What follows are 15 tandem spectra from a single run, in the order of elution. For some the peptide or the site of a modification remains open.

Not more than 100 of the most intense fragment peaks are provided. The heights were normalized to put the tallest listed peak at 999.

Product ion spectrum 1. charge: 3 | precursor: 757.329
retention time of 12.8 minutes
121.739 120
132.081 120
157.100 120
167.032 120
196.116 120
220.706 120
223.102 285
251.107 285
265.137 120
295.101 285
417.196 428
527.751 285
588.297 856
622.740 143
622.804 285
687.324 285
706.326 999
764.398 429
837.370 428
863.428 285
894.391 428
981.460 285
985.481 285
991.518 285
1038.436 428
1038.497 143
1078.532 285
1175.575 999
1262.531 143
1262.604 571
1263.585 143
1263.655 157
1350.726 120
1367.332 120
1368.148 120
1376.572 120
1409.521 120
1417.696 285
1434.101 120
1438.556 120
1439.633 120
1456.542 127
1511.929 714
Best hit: YVHVSEVGNC[Carbamidomethyl]SGSGMGGQSAMR 60%
Peaks accounted for: y7 (706.326), y8 +M (837.370), y9 +G (894.391), y11 +GS (1038.436), b9 (985.481), b13 (1376.572), y15-H2O (1438.556)

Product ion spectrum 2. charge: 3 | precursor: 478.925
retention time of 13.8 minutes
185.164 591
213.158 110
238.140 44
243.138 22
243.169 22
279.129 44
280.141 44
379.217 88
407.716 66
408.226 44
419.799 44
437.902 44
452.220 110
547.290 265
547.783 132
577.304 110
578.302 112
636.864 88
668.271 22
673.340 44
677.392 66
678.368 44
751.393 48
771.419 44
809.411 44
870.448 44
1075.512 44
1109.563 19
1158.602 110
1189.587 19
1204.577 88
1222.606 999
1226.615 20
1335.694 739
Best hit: VLEIRDSGIGM[Oxidation]TK 85%
Peaks accounted for: y4 (452.220), y10(2+) (547.290), y11 +E (1222.606), y12 +L (1335.694), b2 +VL (213.158), y11-H2O (1204.577), a2 (185.164)

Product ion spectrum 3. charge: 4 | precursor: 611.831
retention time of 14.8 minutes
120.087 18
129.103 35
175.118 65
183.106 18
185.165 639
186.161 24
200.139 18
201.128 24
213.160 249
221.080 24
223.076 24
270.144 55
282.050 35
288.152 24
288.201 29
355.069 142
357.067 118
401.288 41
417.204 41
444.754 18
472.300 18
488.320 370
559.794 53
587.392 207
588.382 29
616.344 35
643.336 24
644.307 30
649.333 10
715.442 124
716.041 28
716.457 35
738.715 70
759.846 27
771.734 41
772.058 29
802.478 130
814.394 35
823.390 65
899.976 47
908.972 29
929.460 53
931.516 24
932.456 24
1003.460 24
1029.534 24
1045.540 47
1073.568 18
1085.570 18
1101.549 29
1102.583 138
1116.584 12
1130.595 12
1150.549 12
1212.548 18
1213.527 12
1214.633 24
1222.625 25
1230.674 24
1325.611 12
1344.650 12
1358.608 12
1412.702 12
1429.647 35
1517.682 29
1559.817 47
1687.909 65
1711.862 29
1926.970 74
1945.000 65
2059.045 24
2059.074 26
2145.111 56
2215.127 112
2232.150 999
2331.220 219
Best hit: IVSSIEQKEEAKGNESQVSLIR 99%
Peaks accounted for: y1 +R (175.118), y2 +I (288.201), y3 +L (401.288), y4 +S (488.320), y5 +V (587.392), y6 +Q (715.442), y7 +S (802.478), y8 +E (931.516), y10 +GN (1102.583), y11 +K (1230.674), y14 +EEA (1559.817), y15 +K (1687.909), y17 +EQ (1945.000), y18(2+) +I (1029.534), y19 +S (2145.111), y20 +S (2232.150), y20(2+) (1116.584), y21 +V (2331.220), b2 +IV (213.160), b11 (1214.633), b17(2+) (929.460), y10-NH3 (1085.570), y16-NH3(2+) (899.976), y17-H2O (1926.970), y20-NH3 (2215.127), b16-H2O (1711.862), a2 (185.165), int AK (200.139)

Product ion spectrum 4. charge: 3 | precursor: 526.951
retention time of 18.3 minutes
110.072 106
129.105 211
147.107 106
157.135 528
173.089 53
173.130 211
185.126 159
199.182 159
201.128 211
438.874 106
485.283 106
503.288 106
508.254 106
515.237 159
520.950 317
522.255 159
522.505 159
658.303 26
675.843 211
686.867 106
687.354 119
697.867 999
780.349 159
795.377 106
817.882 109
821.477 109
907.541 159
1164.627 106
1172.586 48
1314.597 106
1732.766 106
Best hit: ALTEQEIKDQIYK 90%
Peaks accounted for: y7 (907.541), y9 +QE (1164.627), y11(2+) +TE (697.867), b2 +AL (185.126), a2 (157.135), prec-H2O(3+) (520.950)

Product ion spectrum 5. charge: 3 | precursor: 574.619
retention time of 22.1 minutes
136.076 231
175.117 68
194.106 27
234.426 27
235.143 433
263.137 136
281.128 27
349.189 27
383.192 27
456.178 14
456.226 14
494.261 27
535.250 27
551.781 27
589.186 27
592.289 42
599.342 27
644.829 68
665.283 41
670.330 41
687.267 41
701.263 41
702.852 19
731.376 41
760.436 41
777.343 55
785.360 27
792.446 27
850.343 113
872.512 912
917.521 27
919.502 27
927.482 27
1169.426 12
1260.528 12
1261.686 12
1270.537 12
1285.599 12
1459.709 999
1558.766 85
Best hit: YVGNWDDPRFPTVR 90%
Peaks accounted for: y1 +R (175.117), y7 (872.512), y9(2+) +DD (551.781), y10(2+) +W (644.829), y12 +GN (1459.709), y13 +V (1558.766), b2 +YV (263.137), b7 (850.343), a2 (235.143), Y immonium (136.076)

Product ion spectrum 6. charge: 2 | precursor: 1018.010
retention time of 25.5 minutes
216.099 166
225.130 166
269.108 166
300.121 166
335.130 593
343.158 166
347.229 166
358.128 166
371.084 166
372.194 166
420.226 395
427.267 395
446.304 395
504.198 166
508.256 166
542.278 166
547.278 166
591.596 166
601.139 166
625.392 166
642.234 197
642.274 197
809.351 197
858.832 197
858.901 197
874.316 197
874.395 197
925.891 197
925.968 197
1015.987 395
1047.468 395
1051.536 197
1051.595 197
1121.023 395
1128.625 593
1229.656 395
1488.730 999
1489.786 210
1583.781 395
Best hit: GYNLVSDGTDSHMVLVSLK 90%
Peaks accounted for: y3 +SLK (347.229), y4 +V (446.304), y10 (1128.625), y11 +T (1229.656), y14 +SDG (1488.730), b3 +GYN (335.130), b5 +LV (547.278)

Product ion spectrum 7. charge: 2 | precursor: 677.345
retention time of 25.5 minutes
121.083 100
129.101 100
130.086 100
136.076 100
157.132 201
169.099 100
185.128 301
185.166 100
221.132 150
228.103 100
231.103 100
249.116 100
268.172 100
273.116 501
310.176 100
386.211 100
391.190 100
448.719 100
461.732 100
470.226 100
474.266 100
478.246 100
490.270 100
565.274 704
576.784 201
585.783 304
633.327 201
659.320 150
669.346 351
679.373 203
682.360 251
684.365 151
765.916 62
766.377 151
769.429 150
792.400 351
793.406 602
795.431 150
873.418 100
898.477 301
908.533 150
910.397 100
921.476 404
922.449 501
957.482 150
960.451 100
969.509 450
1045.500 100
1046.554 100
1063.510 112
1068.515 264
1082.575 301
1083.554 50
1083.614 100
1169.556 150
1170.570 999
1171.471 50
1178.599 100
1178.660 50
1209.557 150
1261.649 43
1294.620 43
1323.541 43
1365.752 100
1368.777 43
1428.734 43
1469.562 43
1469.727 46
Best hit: ALTFENISTMAR 90%
Peaks accounted for: y4 (478.246), y5 +S (565.274), y7 +NI (792.400), y9 +FE (1068.515), y10 +T (1169.556), b2 +AL (185.128), a2 (157.132)

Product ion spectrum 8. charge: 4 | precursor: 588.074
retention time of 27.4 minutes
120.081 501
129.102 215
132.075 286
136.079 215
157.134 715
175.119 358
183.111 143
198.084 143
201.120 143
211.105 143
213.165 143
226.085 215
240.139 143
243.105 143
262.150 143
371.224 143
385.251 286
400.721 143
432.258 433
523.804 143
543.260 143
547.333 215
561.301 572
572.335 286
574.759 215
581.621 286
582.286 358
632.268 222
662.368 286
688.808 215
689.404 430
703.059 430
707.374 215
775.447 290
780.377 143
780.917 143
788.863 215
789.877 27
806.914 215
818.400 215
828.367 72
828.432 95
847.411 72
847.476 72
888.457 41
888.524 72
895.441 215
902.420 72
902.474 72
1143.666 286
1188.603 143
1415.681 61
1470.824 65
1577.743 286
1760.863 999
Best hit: NQGTQAHIVVGTPGTLLDMIKR 90%
Peaks accounted for: y1 +R (175.119), y4 +MIK (547.333), y5 +D (662.368), y6 +L (775.447), y7 +L (888.524), y9(2+) +GT (523.804), y10 +P (1143.666), y10(2+) (572.335), y20(3+) (703.059), b2 +NQ (243.105), b2-NH3 (226.085), b12-H2O (1188.603)

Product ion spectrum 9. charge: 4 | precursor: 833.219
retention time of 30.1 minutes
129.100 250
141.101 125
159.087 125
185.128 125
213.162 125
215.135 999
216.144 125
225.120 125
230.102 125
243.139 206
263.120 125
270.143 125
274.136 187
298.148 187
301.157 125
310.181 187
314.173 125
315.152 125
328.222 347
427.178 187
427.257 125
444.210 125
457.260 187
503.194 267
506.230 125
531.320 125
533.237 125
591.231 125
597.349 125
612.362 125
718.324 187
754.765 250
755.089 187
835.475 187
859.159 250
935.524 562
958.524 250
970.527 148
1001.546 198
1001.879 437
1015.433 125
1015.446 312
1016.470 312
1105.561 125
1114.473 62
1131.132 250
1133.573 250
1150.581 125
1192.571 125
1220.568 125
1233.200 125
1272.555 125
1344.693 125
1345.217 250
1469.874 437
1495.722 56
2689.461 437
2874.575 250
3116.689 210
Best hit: TLLEAIDAIEPPQRPTDKPLRLPLQDVYK 90%
Peaks accounted for: y2 +YK (310.181), y12 (1469.874), y19(2+) (1131.132), y23 (2689.461), y23(2+) (1345.217), y25(3+) +AI (958.524), y26(3+) +E (1001.546), b2 +TL (215.135), b3 +L (328.222), b4 +E (457.260), y1-H2O (129.100), y26(3+) isotope (1001.879)

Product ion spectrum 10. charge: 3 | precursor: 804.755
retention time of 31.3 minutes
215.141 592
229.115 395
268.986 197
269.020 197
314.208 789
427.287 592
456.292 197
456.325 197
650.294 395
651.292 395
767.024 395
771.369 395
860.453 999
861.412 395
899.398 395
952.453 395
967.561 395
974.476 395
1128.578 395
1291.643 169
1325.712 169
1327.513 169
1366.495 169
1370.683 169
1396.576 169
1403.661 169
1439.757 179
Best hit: TIVIVAEGAIDDQLNPISSDDVK 90%
Peaks accounted for: y6 (650.294), y8 +PI (860.453), y9 +N (974.476), b2 +TI (215.141), b3 +V (314.208), b4 +I (427.287), b13 (1325.712), y14-NH3(2+) (771.369)

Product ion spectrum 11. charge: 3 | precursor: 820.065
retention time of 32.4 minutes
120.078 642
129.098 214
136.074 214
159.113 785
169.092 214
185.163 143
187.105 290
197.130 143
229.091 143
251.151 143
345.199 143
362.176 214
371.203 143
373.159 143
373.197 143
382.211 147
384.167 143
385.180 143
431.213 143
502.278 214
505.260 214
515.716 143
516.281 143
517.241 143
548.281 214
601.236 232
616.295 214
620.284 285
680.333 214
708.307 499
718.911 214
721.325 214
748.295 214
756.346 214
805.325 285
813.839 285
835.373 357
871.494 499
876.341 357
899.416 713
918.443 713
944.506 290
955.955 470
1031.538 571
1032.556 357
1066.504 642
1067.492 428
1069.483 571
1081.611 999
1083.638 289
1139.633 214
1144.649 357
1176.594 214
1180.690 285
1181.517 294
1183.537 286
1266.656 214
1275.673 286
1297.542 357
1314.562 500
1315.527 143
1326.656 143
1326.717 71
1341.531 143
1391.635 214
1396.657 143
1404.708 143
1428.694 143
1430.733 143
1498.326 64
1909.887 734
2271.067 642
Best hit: KYDSDVPLLLMNSFNTDADTAK 90%
Peaks accounted for: y5 (505.260), y6 +D (620.284), y7 +T (721.325), y8 +N (835.373), y10 +SF (1069.483), y11 +N (1183.537), y12 +M (1314.562), b6 (708.307), b8 +PL (918.443), b9 +L (1031.538), b9(2+) (516.281), b11 +LM (1275.673), y12-NH3 (1297.542), F immonium (120.078), Y immonium (136.074)

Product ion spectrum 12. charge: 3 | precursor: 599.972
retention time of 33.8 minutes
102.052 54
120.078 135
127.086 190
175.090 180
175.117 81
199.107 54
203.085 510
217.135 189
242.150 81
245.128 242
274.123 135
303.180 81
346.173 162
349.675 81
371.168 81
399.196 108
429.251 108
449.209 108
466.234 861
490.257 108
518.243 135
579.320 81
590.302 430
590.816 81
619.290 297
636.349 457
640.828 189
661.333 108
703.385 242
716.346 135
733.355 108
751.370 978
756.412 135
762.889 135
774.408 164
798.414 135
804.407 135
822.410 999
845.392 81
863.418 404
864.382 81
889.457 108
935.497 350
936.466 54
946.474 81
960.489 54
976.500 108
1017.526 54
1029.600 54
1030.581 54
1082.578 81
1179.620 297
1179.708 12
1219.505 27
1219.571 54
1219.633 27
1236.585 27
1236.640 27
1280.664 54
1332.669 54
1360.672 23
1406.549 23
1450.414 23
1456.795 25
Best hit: AMAPFTPFLADGIYQR 99%
Peaks accounted for: y1 +R (175.117), y2 +Q (303.180), y3 +Y (466.234), y4 +I (579.320), y5 +G (636.349), y6 +D (751.370), y7 +A (822.410), y8 +L (935.497), y9 +F (1082.578), y10 +P (1179.620), y10(2+) (590.302), y11 +T (1280.664), y11(2+) (640.828), y13(2+) +PF (762.889), y14(2+) +A (798.414), b2 +AM (203.085), b3 +A (274.123), b4 +P (371.168), b5 +F (518.243), b6 +T (619.290), b7 +P (716.346), b8 +F (863.418), b9 +L (976.500), b12 +ADG (1219.571), b13 +I (1332.669), y3-NH3 (449.209), y6-H2O (733.355), y7-H2O (804.407), b8-H2O (845.392), a2 (175.090), int TP (199.107), int PF-CO (217.135), int PF (245.128), int PFT (346.173), int PFLA (429.251), int PFTPFL (703.385), F immonium (120.078)

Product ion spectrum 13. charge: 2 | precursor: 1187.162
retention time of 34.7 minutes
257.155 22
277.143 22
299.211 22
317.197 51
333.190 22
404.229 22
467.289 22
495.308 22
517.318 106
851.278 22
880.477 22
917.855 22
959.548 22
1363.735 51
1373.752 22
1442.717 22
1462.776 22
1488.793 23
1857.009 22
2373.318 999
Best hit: KGFAIPAINVTSSSTVVAALEAAR 90%
Peaks accounted for: y3 +AAR (317.197), y18(2+) (880.477), y19 +P (1857.009), b3 +KGF (333.190), b4 +A (404.229), b5 +I (517.318), b14 (1373.752), prec (2373.318)

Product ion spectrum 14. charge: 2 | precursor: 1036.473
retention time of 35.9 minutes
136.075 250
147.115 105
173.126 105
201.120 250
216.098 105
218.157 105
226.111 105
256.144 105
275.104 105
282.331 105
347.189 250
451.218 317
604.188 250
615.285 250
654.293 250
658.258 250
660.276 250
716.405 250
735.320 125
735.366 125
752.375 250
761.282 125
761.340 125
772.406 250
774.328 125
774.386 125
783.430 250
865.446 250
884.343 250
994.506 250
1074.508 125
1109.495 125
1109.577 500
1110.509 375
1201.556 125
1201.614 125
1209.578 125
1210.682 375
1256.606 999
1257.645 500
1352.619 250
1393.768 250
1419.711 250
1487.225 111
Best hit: VTYSSDYFDELYELAEK 90%
Peaks accounted for: y1 +K (147.115), y3 +AE (347.189), y6 +YEL (752.375), y8 +EL (994.506), y10 +FD (1256.606), b2 +VT (201.120), b4 +YS (451.218), y6-NH3 (735.366), a2 (173.126), Y immonium (136.075)

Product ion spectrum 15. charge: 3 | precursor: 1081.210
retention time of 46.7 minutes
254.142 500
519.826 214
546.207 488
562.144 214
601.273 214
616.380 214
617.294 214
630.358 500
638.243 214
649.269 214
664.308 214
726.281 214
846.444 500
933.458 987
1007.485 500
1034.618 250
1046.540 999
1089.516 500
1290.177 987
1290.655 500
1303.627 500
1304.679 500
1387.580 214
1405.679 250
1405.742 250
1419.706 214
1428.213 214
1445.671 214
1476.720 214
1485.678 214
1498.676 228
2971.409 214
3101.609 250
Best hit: ATVDEFPLC[Carbamidomethyl]IHLVSNELEQLSSEALEAAR 90%
Peaks accounted for: y6 (630.358), y8 +SE (846.444), y9 +S (933.458), y10 +L (1046.540), y12 +EQ (1303.627), y23(2+) (1290.177), y25(2+) +EF (1428.213), y25-NH3(2+) (1419.706), y26-H2O(2+) (1476.720), b19-H2O(2+) (1089.516)

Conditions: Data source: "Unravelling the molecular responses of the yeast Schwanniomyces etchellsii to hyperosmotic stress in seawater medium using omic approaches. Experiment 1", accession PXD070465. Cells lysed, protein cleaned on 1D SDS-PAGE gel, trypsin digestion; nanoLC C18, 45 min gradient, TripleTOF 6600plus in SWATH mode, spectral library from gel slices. Conditions of this sample: organism: Schwanniomyces etchellsii; strain: CECT 11406; material: yeast cells. Protein digestion was performed with trypsin. The mass spectrometer used for acquisition was TripleTOF 6600+.